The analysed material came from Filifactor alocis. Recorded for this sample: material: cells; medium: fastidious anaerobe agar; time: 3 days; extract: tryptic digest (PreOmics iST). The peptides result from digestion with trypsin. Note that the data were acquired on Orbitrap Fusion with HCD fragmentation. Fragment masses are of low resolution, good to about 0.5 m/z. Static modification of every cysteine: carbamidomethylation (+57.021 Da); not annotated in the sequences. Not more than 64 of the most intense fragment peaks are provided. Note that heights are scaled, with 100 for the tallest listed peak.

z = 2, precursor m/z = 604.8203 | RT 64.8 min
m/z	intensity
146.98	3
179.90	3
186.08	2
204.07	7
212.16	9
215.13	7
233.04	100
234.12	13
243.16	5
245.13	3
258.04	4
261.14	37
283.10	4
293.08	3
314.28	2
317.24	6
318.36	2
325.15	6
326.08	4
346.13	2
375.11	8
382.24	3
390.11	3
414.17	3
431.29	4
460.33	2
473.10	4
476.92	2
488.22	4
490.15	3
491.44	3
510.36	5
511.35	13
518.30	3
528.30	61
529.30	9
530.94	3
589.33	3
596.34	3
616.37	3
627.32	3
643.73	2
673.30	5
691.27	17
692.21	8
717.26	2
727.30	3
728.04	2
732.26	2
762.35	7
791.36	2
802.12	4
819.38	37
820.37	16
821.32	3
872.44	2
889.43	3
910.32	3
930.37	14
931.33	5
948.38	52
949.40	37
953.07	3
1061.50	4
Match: FLEGAYPNLGK
Match confidence: firm
Mods: none; Calculated mass: 1207.6237 Da; Bonds covered: 10 of 10; Species: Filifactor alocis; Observed mass: 1207.626 Da
Ion assignments:
146.98: y1
204.07: y2
317.24: y3
431.29: y4
528.30: y5
691.27: y6
346.13: y6++
762.35: y7
819.38: y8
948.38: y9
1061.50: y10
261.14: b2
390.11: b3
518.30: b5
186.08: y2-H2O
414.17: y4-NH3
511.35: y5-NH3
673.30: y6-H2O
930.37: y9-H2O
243.16: b2-H2O
233.04: a2
529.30: y5 M+1
692.21: y6 M+1
820.37: y8 M+1
949.40: y9 M+1